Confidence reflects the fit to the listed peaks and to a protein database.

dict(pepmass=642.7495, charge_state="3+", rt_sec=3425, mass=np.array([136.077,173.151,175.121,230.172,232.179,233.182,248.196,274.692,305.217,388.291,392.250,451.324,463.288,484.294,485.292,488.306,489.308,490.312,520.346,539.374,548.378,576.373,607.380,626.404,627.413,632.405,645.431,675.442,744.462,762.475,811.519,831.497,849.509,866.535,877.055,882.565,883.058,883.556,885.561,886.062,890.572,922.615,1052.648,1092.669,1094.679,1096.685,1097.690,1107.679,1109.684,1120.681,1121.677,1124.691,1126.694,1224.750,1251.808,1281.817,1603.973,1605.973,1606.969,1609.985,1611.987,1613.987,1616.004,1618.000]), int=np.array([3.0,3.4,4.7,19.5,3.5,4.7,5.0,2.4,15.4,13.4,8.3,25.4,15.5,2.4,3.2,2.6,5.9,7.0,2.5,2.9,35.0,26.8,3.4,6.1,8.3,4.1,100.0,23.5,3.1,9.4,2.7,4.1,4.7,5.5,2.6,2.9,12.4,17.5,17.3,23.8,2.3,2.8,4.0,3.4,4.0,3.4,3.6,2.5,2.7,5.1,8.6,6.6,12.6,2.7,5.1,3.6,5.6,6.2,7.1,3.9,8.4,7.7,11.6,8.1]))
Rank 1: (+304.21)-SALVSSK(+304.21)PPK(+304.21) (prob. 99%)
Monoisotopic mass: 1925.2131 Da
Share of listed intensity explained: 51%
Cleavages seen: 9 of 9
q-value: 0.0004
Protein: Chromosome alignment-maintaining phosphoprotein 1 (Champ1, Q8K327)
Location: 210-219
Observed mass: 1925.227 Da
Assigned peaks: 274.692 = y2++ | 305.217 = whole tag | 392.250 = b1 | 451.324 = y1 | 463.288 = b2 | 520.346 = internal-SK(+304.21) | 539.374 = y4++ | 548.378 = y2 | 576.373 = b3 | 607.380 = internal-SSK(+304.21) | 626.404 = y6++ | 632.405 = b7-H2O++ | 645.431 = y3 | 675.442 = b4 | 744.462 = b5-H2O | 762.475 = b5 | 831.497 = b6-H2O | 849.509 = b6 | 1251.808 = y6 | 1281.817 = b7

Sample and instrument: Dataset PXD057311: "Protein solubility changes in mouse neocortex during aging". Organism of origin: Mus musculus. Conditions of this sample: run type: fraction series; material: neocortex; fraction: basic pH fraction 30. The protease used was trypsin. Spectra were recorded on Orbitrap Exploris 480 using HCD fragmentation.